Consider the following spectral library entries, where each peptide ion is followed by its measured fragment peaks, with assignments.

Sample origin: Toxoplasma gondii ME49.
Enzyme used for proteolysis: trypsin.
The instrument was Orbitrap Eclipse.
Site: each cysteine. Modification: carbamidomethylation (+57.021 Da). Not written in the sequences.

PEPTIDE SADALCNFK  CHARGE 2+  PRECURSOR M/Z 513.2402
84.044 <107>
84.080 <161> = K-NH3 immonium
86.096 <439> = L/I immonium
86.166 <102>
87.055 <110> = N immonium
110.071 <230>
129.102 <237> = y1-H2O
131.081 <999> = a2
135.549 <104>
136.075 <775>
141.067 <96> = b2-H2O
143.117 <198>
145.845 <104>
159.076 <570> = b2
173.128 <398>
175.119 <232>
181.520 <451>
194.585 <98>
201.124 <229>
226.119 <103>
254.051 <98>
274.103 <283> = b3
279.133 <108>
294.181 <116> = y2
408.223 <116> = y3
568.253 <392> = y4
633.879 <122>
639.334 <132>
681.340 <407> = y5
726.359 <269>
752.378 <304> = y6
825.431 <378>
867.400 <722> = y7
Probability correct: 0.99